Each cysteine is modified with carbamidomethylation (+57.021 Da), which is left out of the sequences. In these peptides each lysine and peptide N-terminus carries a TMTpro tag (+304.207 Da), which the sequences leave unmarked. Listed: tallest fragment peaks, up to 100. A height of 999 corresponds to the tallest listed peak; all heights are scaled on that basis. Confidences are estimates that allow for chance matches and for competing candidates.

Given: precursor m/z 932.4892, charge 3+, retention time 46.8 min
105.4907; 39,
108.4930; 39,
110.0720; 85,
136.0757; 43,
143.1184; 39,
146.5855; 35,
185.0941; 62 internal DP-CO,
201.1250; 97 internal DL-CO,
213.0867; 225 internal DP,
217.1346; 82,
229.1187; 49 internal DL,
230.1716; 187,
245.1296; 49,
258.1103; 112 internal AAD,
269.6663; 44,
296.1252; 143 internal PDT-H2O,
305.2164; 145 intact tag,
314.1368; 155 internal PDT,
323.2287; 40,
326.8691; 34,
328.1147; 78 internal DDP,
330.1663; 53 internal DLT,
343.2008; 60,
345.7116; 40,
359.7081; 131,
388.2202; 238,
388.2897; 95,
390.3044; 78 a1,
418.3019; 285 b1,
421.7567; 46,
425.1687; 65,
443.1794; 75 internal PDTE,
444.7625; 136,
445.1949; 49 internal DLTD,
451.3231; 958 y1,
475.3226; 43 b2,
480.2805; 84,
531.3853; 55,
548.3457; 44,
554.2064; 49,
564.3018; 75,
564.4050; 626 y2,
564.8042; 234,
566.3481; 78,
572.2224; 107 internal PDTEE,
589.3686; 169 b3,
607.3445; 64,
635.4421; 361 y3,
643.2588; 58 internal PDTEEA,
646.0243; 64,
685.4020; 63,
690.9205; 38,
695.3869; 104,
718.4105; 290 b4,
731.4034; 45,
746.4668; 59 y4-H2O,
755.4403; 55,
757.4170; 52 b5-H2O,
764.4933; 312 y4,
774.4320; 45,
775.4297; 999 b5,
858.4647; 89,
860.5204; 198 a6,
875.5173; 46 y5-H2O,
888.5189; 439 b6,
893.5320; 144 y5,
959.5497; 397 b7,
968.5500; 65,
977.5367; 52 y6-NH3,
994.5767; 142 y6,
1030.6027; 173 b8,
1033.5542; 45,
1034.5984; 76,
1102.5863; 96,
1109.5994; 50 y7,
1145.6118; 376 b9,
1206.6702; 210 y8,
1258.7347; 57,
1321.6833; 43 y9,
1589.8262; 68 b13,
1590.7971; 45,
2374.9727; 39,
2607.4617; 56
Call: IGNEGLAADLTDDPDTEEALK
Confidence: 99%
PTMs: only the fixed ones
Formula: C107[13C]14H197N25[15N]4O45
Precursor mass error: +3.2 ppm
Intensity explained: 71%
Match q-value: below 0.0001

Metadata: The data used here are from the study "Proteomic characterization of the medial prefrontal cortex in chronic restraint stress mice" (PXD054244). This one is from Mus musculus. Experimental condition: material: medial prefrontal cortex. Proteins were proteolysed with trypsin. Acquisition instrument: Orbitrap Fusion Lumos.